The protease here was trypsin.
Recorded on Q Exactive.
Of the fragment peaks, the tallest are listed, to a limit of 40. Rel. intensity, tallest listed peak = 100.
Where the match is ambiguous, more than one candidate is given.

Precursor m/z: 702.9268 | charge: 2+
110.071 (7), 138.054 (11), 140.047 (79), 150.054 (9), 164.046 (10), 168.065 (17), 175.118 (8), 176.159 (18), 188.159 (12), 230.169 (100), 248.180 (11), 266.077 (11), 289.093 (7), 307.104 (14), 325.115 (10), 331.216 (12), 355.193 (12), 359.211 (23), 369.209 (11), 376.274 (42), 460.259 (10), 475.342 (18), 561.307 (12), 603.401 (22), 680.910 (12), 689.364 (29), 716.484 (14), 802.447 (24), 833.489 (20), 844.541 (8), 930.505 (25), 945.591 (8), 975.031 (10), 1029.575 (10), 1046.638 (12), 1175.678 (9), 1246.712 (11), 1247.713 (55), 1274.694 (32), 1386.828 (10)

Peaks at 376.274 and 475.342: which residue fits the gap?
That is a gap of 99.068, so it matches valine (V) (residue mass 99.068).

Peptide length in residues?
8 residues in total.

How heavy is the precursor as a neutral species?
The value is 1403.839 Da, the product of (m/z − 1.00728) and 2.

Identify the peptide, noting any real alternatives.
1) (+229.16)-ETTQIQVK(+229.16), confident

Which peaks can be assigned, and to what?
376.27 y1, 475.34 y2, 603.40 y3, 716.48 y4, 844.54 y5, 945.59 y6, 1046.64 y7, 359.21 b1, 460.26 b2, 561.31 b3, 689.36 b4, 802.45 b5, 930.51 b6, 1029.58 b7, 331.22 a1, 230.17 intact tag

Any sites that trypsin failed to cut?
No site was missed.

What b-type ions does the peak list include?
b1, b2, b3, b4, b5, b6 and b7.

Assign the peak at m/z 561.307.
That peak, m/z 561.307, is b3: the first 3 residues (ETT), charge 1+.